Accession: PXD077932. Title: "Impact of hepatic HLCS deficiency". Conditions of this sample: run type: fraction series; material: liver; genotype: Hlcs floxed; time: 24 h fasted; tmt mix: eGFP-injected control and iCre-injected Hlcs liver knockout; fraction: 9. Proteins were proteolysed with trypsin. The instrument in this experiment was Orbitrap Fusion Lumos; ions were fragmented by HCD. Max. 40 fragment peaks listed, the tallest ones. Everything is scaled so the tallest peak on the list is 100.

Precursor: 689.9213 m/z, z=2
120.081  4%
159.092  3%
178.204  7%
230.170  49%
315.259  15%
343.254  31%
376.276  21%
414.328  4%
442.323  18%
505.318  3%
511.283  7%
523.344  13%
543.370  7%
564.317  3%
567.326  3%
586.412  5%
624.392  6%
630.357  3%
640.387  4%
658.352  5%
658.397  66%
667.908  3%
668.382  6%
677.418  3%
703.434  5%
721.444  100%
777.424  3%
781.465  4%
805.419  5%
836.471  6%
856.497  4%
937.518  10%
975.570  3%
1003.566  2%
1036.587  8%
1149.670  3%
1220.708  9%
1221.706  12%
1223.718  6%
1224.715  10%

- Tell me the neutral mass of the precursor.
  The expression (m/z − 1.00728) × 2 evaluates to 1377.828 Da.

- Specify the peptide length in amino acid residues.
  Length: 8 residues.

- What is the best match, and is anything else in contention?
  {"(+229.16)-LVTDPTFK(+229.16)": "90%"}

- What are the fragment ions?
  [(376.28, "y1"), (523.34, "y2"), (624.39, "y3"), (721.44, "y4"), (836.47, "y5"), (937.52, "y6"), (1036.59, "y7"), (343.25, "b1"), (442.32, "b2"), (543.37, "b3"), (658.40, "b4"), (856.50, "b6"), (1003.57, "b7"), (703.43, "y4-H2O"), (640.39, "b4-H2O"), (315.26, "a1"), (414.33, "a2"), (975.57, "a7"), (120.08, "imm F"), (230.17, "intact tag")]

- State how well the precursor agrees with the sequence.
  With a calculated m/z of 689.9210, the error comes to +0.5 ppm.

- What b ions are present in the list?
  b1, b2, b3, b4, b6 and b7.

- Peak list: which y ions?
  y1, y2, y3, y4, y5, y6 and y7.

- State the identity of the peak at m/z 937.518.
  m/z 937.518 represents y6, namely the last 6 residues (TDPTFK), charge 1+.